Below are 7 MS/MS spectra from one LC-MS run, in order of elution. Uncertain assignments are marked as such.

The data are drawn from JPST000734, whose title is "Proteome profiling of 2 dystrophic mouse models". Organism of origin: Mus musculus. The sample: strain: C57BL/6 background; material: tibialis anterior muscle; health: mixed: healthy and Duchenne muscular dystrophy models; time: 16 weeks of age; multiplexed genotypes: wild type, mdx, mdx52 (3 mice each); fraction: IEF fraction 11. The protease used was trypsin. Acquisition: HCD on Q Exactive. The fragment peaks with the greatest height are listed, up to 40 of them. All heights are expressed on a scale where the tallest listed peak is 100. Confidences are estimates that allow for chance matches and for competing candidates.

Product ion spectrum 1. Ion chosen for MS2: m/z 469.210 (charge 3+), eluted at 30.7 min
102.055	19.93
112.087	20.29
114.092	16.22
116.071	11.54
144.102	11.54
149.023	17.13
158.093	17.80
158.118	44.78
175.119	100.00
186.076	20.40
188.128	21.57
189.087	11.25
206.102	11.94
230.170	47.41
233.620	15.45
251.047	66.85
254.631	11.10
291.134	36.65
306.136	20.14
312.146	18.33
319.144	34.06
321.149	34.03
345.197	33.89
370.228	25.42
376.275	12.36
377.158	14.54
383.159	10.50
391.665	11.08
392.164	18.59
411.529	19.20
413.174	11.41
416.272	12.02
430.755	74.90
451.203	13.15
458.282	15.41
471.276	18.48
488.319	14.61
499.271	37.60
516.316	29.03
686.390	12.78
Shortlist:
- [+229.1629]-M[+15.9949]GESDDSILR + a calcium ion in place of two protons (+37.947 Da) (site open), probability 0.35
- something unlisted, probability 0.65
Neutral mass: 1404.608 Da
Peak annotations:
- 175.119: y1
- 230.170: intact tag
- 499.271: b3-CH4SO
- 321.149: y5++
- 370.228: b2-CH4SO
- 112.087: imm R-NH3
- 102.055: imm E
- 312.146: y5-H2O++
- 158.093: y1-NH3
- 488.319: y4
- 413.174: y7-H2O++

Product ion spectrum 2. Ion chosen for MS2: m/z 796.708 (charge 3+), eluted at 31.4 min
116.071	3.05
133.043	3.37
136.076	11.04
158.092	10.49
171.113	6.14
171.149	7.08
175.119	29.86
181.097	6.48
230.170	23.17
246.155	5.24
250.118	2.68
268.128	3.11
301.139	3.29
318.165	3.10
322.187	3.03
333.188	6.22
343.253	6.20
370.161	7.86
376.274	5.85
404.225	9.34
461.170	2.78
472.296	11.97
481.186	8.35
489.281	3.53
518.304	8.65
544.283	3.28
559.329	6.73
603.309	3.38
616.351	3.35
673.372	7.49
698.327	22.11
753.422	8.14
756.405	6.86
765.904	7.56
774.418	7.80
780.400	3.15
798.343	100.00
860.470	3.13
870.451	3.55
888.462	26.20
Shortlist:
- [+229.1629]-LESGGTNPTSSDSYSDR[+0.9840]ASAR, probability 0.90
Theoretical neutral mass: 2387.1040 Da
Share of listed intensity explained: 45%
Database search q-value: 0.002
Neutral mass: 2387.102 Da
Peak annotations:
- 175.119: y1
- 888.462: b7
- 230.170: intact tag
- 472.296: b2
- 136.076: imm Y
- 158.092: y1-NH3
- 404.225: y4
- 774.418: b6
- 673.372: b5
- 756.405: b6-H2O
- 559.329: b3
- 333.188: y3
- 343.253: b1
- 246.155: y2
- 870.451: b7-H2O
- 616.351: b4
- 544.283: y5-NH3
- 860.470: a7

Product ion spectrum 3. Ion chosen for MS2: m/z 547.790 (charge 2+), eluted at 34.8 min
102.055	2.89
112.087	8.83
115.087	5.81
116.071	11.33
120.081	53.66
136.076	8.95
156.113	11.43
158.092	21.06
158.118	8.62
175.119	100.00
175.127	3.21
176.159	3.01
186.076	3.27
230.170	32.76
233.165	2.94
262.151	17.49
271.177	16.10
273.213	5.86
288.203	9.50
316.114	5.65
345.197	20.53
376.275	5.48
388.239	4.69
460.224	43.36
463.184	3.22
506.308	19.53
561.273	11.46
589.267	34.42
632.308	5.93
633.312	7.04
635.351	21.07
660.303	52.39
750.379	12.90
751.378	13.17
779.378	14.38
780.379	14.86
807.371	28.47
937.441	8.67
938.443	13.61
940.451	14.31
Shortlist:
- [+229.1629]-DDEAFIR, probability 0.99
Theoretical neutral mass: 1093.5607 Da
Share of listed intensity explained: 76%
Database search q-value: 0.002
Neutral mass: 1093.565 Da
Termini: one end was not made by the enzyme
Peak annotations:
- 175.119: y1
- 120.081: imm F
- 660.303: b4
- 460.224: b2
- 589.267: b3
- 230.170: intact tag
- 807.371: b5
- 635.351: y5
- 158.092: y1-NH3
- 345.197: b1
- 506.308: y4
- 271.177: y2-NH3
- 779.378: a5
- 750.379: y6
- 561.273: a3
- 288.203: y2
- 112.087: imm R-NH3
- 632.308: a4
- 316.114: DEA internal
- 463.184: DEAF internal
- 102.055: imm E

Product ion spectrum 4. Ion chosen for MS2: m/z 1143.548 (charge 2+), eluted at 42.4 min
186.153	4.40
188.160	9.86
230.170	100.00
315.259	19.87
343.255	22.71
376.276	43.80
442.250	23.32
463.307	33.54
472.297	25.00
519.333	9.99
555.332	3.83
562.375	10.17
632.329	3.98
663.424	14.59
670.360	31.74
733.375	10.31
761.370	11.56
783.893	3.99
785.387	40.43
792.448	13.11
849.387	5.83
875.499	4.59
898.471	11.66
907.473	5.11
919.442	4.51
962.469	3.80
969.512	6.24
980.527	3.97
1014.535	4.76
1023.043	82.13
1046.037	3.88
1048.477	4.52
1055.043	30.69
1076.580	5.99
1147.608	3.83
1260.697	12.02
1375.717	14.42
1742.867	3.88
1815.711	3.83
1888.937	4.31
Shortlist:
- [+229.1629]-IEC[+57.0215]ESAETTEDC[+57.0215]IE[+14.0157]K[+229.1629], probability 0.90
Theoretical neutral mass: 2285.0809 Da
Share of listed intensity explained: 42%
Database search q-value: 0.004
Neutral mass: 2285.081 Da
Peak annotations:
- 230.170: intact tag
- 376.276: y1
- 472.297: b2
- 343.255: b1
- 315.259: a1
- 792.448: y4
- 761.370: b4
- 733.375: a4
- 519.333: y2
- 907.473: y5
- 1048.477: b7
- 919.442: b6
- 632.329: b3

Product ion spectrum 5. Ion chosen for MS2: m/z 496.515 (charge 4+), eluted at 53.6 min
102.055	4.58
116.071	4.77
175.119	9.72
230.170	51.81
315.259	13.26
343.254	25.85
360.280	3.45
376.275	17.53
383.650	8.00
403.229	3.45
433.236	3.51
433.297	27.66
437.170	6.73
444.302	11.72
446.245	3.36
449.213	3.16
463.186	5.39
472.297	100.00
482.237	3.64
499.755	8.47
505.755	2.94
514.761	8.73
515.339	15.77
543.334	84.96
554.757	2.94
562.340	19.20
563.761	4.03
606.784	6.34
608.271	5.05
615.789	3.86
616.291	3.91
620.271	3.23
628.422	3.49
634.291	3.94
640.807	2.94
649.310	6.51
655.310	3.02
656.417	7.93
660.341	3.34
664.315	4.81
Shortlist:
- [+229.1629]-IEALPSDISIDEGK[+229.1629] with a calcium ion in place of two protons (+37.947 Da); the site is not settled, probability 0.90
Neutral mass: 1982.031 Da
Peak annotations:
- 472.297: b2
- 543.334: b3
- 230.170: intact tag
- 433.297: y2
- 343.254: b1
- 562.340: y3
- 376.275: y1
- 515.339: a3
- 315.259: a1
- 444.302: a2
- 656.417: b4
- 606.784: y9-H2O++
- 664.315: y10++
- 102.055: imm E
- 563.761: y8-NH3++
- 616.291: y9++ M+1
- 615.789: y9++
- 628.422: a4
- 660.341: y4-NH3
- 655.310: y10-H2O++

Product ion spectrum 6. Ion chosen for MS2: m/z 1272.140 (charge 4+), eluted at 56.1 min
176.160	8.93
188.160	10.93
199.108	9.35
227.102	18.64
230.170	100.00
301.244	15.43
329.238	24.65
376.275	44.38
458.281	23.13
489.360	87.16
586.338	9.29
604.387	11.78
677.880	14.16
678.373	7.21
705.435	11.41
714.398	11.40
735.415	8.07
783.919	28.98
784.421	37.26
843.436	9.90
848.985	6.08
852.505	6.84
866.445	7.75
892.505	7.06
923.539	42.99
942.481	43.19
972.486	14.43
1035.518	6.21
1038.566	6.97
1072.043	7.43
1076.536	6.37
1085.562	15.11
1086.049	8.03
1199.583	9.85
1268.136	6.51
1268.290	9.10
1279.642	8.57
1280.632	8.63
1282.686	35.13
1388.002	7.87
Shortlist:
- [+229.1629]-VEQQEEILRPDTTDQGTPEFPEEELC[+57.0215]SGK[+229.1629]PFDAFTDLK[+229.1629] picked at isotope +2, probability 0.85
- [+229.1629]-VEQQEEILRPDTTDQ[+0.9840]GTPEFPEEELC[+57.0215]SGK[+229.1629]PFDAFTDLK[+229.1629] picked at isotope +1, probability 0.10
Either deamidation, or the instrument picked a heavier isotope.
Theoretical neutral mass: 5082.5265 Da
Share of listed intensity explained: 85%
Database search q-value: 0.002
Neutral mass: 5084.531 Da (M+2 peak)
Peak annotations, taking the likeliest candidate:
- 230.170: intact tag
- 489.360: y2
- 376.275: y1
- 942.481: b14++
- 923.539: y6
- 784.421: b11++ M+1
- 1282.686: y9
- 783.919: b11++
- 329.238: b1
- 458.281: b2
- 227.102: PE internal
- 301.244: a1
- 1085.562: b7
- 972.486: b6
- 677.880: b9++
- 604.387: y3
- 705.435: y4
- 714.398: b4
- 843.436: b5
- 199.108: TP internal
- 586.338: b3
- 892.505: y12++
- 1038.566: y7
- 852.505: y5
- 1076.536: b17-H2O++
- 848.985: y11++

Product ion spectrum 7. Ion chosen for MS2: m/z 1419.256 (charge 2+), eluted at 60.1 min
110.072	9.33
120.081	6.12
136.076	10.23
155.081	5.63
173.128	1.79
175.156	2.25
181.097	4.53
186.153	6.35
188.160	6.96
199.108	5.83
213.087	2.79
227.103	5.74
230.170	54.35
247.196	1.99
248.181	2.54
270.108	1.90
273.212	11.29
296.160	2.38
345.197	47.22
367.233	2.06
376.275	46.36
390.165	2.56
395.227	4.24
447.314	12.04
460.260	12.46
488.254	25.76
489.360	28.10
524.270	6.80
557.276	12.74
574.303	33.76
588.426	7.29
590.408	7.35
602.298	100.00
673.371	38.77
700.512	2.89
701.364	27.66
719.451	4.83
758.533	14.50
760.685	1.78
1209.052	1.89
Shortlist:
- [+229.1629]-DE[+14.0157]NVPPTVEFGPEYFDGLVIK[+229.1629], probability 0.40
- something unlisted, probability 0.60
Neutral mass: 2836.497 Da
Peak annotations:
- 602.298: b3
- 230.170: intact tag
- 345.197: b1
- 376.275: y1
- 673.371: a4
- 574.303: a3
- 489.360: y2
- 701.364: b4
- 488.254: b2
- 758.533: y5
- 460.260: a2
- 136.076: imm Y
- 588.426: y3
- 524.270: PPTVE internal
- 120.081: imm F
- 199.108: PT internal
- 227.103: PE internal
- 155.081: GP internal
- 181.097: PT-H2O internal
- 395.227: VPPT internal
- 390.165: PEY internal
- 296.160: PPT internal